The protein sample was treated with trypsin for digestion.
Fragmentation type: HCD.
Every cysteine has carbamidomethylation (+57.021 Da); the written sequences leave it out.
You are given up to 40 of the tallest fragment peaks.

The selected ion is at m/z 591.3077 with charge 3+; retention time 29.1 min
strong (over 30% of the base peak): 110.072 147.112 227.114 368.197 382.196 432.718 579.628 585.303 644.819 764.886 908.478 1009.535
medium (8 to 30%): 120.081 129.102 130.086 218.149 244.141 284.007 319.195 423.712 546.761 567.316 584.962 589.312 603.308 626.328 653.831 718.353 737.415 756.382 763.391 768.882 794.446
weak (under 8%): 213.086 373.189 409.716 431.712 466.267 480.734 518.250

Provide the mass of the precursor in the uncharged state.
The neutral mass is 1770.901 Da, from (m/z − 1.00728) × 3.

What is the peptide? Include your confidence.
SRPPSTHTNGGLTFTAK
P(correct): 99%

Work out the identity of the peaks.
110.072: H immonium
120.081: F immonium
129.102: y1-H2O
130.086: y1-NH3
147.112: y1
218.149: y2
227.114: b2-NH3
244.141: b2
319.195: y3
373.189: b7-H2O^2
382.196: b7^2
423.712: b8-H2O^2
432.718: b8^2
466.267: y4
480.734: b9-H2O^2
518.250: b10^2
546.761: b11^2
567.316: y5
585.303: precursor-H2O^3
603.308: b12^2
626.328: b6
644.819: b13-H2O^2
653.831: b13^2
718.353: b14-H2O^2
737.415: y7
756.382: y15-NH3^2
763.391: b7
764.886: y15^2
768.882: b15-H2O^2
794.446: y8
908.478: y9
1009.535: y10